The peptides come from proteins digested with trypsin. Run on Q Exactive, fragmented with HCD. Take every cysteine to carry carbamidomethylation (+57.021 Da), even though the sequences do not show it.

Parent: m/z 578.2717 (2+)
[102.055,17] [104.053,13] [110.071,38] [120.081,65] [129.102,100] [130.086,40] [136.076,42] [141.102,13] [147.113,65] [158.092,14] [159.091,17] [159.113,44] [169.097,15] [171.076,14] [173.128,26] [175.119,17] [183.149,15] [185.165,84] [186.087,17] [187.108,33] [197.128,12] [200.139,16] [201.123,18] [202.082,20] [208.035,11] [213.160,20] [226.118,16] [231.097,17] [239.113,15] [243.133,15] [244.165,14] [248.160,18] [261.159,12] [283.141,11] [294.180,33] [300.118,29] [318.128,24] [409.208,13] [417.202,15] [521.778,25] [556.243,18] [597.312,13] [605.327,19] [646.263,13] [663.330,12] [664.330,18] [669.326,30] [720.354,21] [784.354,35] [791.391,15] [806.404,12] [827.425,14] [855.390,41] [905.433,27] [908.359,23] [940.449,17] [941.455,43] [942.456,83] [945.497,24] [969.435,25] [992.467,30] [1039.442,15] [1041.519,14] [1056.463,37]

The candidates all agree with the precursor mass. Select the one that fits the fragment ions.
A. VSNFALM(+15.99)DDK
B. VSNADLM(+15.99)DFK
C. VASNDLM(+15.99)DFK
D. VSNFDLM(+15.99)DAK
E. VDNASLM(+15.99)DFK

It's B: VSNADLM(+15.99)DFK. In terms of matched b and y ions, the counts are 5 for A, 10 for B, 7 for C, 5 for D and 7 for E.

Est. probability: 99%
Peak annotations:
immonium M: 104.053
immonium F: 120.081
y1-H2O: 129.102
y1-NH3: 130.086
y1: 147.113
a2: 159.113
b2-H2O: 169.097
b2: 187.108
b3-H2O: 283.141
y2: 294.180
y3: 409.208
y4: 556.243
y5-CH4SO: 605.327
y5: 669.326
y6-CH4SO: 720.354
y6: 784.354
y7-CH4SO: 791.391
y7: 855.390
y8-CH4SO: 905.433
y8: 969.435
y9-CH4SO: 992.467
y9-NH3: 1039.442
y9: 1056.463